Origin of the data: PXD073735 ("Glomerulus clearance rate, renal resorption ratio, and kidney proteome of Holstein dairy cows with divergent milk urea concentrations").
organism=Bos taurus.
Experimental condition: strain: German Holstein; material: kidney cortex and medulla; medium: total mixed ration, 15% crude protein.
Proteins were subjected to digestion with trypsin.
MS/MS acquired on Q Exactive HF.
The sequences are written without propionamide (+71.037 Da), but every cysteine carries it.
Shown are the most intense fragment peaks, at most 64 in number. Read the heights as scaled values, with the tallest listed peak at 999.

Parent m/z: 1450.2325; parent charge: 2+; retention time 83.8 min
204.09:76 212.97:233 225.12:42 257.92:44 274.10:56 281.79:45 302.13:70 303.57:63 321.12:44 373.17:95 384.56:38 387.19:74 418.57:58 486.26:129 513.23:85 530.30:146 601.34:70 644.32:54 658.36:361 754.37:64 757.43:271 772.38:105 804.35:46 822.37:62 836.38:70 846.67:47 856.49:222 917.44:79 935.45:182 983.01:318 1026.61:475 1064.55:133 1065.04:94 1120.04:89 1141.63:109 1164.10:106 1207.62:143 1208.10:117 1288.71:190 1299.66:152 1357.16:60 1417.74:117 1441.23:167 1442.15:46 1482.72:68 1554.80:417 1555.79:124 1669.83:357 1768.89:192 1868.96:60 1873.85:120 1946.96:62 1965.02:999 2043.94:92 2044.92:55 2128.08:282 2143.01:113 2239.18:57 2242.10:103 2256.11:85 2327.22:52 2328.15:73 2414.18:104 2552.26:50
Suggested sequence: VSDAISAQYPVVDHEFDAVVVGAGGAGLR - secure
Modifications: none
Molecular formula: C128H199N35O42
Calculated monoisotopic mass: 2898.4512 Da
Error: -0.3 ppm
Backbone bonds with an ion: 20 of 28
Source protein: Succinate dehydrogenase [ubiquinone] flavoprotein subunit, mitochondrial (SDHA, P31039)
Residues: 48-76
Neutral mass: 2898.450 Da
Stretches of unproven order: V1-S2, P10-V11, A18-V19, G24-R29
Peak annotations: {"y20+": 1965.02, "y12+": 1026.61, "y16+": 1554.80, "y8+": 658.36, "y17+": 1669.83, "y20++": 983.01, "y21+": 2128.08, "y9+": 757.43, "y10+": 856.49, "y18+": 1768.89, "y14+": 1288.71, "b9+": 935.45, "parent-H2O++": 1441.23, "y26++": 1299.66, "y6+": 530.30, "y24++": 1207.62, "y21++": 1064.55, "b5+": 486.26, "b17+": 1873.85, "y15+": 1417.74, "b20+": 2143.01, "y13+": 1141.63, "y23++": 1164.10, "b8+": 772.38, "y24+": 2414.18, "b21+": 2242.10, "b4+": 373.17, "b19+": 2043.94, "y22-NH3++": 1120.04, "y22+": 2256.11, "b9-H2O+": 917.44, "internal SDAI": 387.19, "y7+": 601.34, "b3+": 302.13, "b14+": 1482.72, "b8-H2O+": 754.37, "y27++": 1357.16, "b7+": 644.32, "y23+": 2327.22}